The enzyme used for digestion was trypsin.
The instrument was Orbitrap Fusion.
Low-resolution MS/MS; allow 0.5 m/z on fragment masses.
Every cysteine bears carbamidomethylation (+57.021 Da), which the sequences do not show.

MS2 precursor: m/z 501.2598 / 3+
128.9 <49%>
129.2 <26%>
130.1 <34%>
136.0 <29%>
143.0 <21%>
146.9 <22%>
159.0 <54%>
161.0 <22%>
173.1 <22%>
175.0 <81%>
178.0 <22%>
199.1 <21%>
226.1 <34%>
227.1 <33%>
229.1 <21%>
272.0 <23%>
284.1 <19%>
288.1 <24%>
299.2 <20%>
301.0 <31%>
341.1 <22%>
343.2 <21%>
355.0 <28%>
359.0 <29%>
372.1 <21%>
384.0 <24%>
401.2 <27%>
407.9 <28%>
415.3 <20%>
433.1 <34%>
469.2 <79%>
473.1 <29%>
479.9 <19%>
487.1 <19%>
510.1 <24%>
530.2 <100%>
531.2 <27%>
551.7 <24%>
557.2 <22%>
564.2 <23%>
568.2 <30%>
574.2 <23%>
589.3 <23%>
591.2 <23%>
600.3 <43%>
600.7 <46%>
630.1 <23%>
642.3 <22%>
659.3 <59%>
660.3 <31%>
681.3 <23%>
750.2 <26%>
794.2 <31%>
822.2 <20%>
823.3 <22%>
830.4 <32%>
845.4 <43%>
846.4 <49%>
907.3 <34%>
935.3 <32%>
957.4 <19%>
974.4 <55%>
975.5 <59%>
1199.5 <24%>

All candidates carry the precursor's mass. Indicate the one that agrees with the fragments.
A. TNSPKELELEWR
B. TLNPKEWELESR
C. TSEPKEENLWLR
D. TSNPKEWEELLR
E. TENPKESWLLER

The answer is D.

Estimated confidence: confident
Ions assigned: 175.0 -> y1; 288.1 -> y2; 401.2 -> y3; 530.2 -> y4; 659.3 -> y5; 845.4 -> y6; 974.4 -> y7; 1199.5 -> y9; 600.7 -> y9^2; 487.1 -> b8^2; 642.3 -> y5-17; 957.4 -> y7-17; 591.2 -> y9-18^2; 510.1 -> b5-18; 161.0 -> a2; 372.1 -> a4; 551.7 -> y8^2 or b9^2; 159.0 -> imm(W); 531.2 -> y4 13C; 660.3 -> y5 13C